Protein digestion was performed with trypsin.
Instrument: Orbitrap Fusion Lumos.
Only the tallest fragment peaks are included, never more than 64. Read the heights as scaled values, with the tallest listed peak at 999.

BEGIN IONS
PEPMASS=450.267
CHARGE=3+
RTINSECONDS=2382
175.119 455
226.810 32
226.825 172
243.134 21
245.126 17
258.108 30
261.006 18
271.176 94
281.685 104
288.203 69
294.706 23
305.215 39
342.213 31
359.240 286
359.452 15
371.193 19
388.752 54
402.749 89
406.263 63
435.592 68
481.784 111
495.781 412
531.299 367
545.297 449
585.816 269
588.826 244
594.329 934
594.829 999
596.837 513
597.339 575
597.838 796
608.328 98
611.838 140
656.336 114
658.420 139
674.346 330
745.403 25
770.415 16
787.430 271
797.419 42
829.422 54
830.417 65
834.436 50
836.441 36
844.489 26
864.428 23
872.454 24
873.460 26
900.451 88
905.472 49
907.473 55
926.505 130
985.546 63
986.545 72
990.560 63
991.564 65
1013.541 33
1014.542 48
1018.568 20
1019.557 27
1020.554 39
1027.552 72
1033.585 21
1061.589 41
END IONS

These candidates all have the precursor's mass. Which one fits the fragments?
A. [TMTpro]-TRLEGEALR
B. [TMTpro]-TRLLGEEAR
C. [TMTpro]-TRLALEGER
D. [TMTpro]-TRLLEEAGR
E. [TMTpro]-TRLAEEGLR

Answer: A
A count of matched b and y ions gives 12 for A, 5 for B, 5 for C, 5 for D and 8 for E.

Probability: 0.99
Fragment ions: 175.119 (y1); 258.108 (internal-GEA); 271.176 (y2-NH3); 281.685 (b2^2); 288.203 (y2); 305.215 (whole tag); 342.213 (y3-NH3); 359.240 (y3); 371.193 (internal-GEAL); 402.749 (b4^2); 406.263 (b1); 495.781 (b6^2); 531.299 (b7^2); 656.336 (y6-H2O); 658.420 (b3-NH3); 674.346 (y6); 787.430 (y7); 844.489 (b5-NH3); 926.505 (y8-NH3); 990.560 (b6); 991.564 (b6+i); 1061.589 (b7)